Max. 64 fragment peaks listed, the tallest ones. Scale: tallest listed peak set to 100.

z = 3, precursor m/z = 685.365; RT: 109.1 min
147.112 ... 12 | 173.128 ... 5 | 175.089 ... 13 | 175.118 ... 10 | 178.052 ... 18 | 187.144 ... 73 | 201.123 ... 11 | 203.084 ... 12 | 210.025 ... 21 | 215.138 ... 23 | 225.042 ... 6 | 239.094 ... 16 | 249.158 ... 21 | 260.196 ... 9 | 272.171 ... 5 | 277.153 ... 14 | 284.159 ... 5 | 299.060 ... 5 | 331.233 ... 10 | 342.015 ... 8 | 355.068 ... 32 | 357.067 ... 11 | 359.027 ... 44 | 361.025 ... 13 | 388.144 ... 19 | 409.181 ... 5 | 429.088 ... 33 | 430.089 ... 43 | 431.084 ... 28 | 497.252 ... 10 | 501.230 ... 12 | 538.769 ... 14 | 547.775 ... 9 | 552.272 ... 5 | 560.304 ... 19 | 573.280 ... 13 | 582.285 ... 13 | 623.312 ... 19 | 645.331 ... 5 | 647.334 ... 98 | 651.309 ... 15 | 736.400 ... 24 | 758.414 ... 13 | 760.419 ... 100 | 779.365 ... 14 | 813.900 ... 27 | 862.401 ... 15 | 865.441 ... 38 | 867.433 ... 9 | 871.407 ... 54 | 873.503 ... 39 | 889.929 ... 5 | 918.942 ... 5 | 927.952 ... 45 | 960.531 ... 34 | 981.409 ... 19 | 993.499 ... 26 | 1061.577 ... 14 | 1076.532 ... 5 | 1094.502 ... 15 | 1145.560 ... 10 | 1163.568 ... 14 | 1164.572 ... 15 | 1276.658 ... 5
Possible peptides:
1. TLAEHALEQTSLISNDAIK - secure
Modifications: none
Share of listed intensity explained: 51%
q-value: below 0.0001
Protein match: Type VI secretion system sheath protein TssC1 (tssC1, Q9I748)
Position in protein: 47-65
Taxon: Pseudomonas aeruginosa
Observed mass: 2053.073 Da
Interpreted peaks: 147.11 -> y1, 173.13 -> internal SL-CO, 187.14 -> a2, 201.12 -> internal SL, 215.14 -> b2, 260.20 -> y2, 331.23 -> y3, 388.14 -> internal SNDA, 409.18 -> internal AEHA, 497.25 -> b9²⁺, 538.77 -> b10-H2O²⁺, 547.78 -> b10²⁺, 552.27 -> b5, 560.30 -> y5, 582.29 -> b11-H2O²⁺, 623.31 -> b6, 647.33 -> y6, 736.40 -> b7, 760.42 -> y7, 865.44 -> b8, 873.50 -> y8, 960.53 -> y9, 993.50 -> b9, 1061.58 -> y10, 1076.53 -> b10-H2O, 1163.57 -> b11-H2O, 1164.57 -> b11-H2O+i, 1276.66 -> b12-H2O

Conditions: Species sampled: Pseudomonas aeruginosa PAO1. The protein sample was treated with trypsin for digestion. What were the spectra measured on? Q Exactive.